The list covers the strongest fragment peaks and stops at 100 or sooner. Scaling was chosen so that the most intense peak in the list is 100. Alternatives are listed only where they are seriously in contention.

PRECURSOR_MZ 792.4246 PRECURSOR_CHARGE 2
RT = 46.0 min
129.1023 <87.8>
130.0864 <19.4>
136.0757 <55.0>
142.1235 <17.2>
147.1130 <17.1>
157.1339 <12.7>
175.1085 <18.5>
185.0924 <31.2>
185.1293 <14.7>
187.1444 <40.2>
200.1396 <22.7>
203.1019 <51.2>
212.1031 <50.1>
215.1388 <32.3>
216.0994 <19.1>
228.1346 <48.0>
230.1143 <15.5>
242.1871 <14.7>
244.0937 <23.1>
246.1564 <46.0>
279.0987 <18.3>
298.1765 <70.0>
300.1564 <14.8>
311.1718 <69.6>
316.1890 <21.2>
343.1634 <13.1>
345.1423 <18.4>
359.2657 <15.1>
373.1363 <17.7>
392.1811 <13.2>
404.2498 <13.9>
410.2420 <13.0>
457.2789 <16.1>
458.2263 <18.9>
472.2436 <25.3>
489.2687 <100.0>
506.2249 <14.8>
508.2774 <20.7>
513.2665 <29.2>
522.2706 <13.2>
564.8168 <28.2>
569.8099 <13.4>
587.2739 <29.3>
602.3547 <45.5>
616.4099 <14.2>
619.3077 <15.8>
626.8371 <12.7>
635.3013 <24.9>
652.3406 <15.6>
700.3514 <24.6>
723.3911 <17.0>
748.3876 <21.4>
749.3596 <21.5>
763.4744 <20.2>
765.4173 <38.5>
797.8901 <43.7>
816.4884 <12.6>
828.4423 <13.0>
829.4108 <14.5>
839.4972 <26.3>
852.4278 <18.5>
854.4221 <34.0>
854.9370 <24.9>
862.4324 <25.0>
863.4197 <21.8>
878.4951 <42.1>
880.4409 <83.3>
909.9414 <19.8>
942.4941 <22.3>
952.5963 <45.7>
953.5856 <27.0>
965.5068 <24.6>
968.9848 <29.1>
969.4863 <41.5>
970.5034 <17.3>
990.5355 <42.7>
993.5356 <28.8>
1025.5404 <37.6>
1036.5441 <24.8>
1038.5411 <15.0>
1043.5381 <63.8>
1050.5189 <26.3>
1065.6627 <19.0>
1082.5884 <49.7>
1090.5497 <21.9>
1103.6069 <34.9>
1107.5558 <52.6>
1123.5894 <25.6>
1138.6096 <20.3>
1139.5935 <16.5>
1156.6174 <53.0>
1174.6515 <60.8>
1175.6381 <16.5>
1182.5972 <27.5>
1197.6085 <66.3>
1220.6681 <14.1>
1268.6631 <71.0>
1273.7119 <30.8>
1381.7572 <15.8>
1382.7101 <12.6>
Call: TTIADGFDFASVLVK (very high, 99%)
Modified residues: none
Molecular formula: C73H114N16O23
Calculated monoisotopic mass: 1582.8243 Da
Error: +6.5 ppm
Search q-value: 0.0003
Species: Cellulophaga lytica
Neutral mass: 1582.835 Da
Specificity: one end was not made by the enzyme
Stretches of unproven order: G6-F7, A10-V12, L13-V14
What each peak is:
y1: 147.1130
y3: 359.2657
y6: 616.4099
y7: 763.4744
y8: 878.4951
y10: 1082.5884
y11: 1197.6085
y12: 1268.6631
y13: 1381.7572
b2: 203.1019
b3: 316.1890
y1-H2O: 129.1023
y1-NH3: 130.0864
b2-H2O: 185.0924
b3-H2O: 298.1765
a2: 175.1085

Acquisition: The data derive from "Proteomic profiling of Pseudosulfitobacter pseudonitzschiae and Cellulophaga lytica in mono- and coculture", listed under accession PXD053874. Species listed for the study: Cellulophaga lytica and Pseudosulfitobacter pseudonitzschiae. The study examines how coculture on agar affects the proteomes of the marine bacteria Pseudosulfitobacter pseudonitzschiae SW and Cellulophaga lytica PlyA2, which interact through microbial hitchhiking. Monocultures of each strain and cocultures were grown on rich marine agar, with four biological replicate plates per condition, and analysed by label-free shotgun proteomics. Recorded for this sample: material: cells from agar colonies; medium: RMAR agar (1.2% agar). The enzyme used for digestion was trypsin. Instrument: Orbitrap Exploris 480; fragmentation: HCD.